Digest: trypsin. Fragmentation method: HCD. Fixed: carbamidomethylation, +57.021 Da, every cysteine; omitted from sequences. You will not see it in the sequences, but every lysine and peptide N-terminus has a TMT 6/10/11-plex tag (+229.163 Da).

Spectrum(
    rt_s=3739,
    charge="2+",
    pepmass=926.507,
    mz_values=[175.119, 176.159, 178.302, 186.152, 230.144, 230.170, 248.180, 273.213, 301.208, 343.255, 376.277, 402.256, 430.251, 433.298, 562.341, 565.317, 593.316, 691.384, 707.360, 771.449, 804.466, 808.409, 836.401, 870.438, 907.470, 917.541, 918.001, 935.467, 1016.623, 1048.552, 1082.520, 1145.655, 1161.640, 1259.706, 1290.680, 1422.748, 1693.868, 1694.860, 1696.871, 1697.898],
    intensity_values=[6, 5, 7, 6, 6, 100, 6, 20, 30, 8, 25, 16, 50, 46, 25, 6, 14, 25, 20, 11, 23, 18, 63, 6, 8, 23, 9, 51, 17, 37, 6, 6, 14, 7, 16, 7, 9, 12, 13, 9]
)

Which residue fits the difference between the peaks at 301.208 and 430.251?
Between the peaks lies a gap of 129.043, matching glutamate (E), for which the residue mass is 129.043.

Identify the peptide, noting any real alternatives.
* AEYNEVLLEEGK: 0.99

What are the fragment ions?
tag ion = 230.170, a1 = 273.213, b1 = 301.208, y1 = 376.277, a2 = 402.256, b2 = 430.251, y2 = 433.298, y3 = 562.341, a3 = 565.317, b3 = 593.316, y4 = 691.384, b4 = 707.360, y5 = 804.466, a5 = 808.409, b5 = 836.401, a6 = 907.470, precursor-NH3 2+ = 918.001, b6 = 935.467, y7 = 1016.623, b7 = 1048.552, y8 = 1145.655, b8 = 1161.640, y9 = 1259.706, b9 = 1290.680

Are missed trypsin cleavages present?
It has none.

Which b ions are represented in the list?
b1, b2, b3, b4, b5, b6, b7, b8 and b9.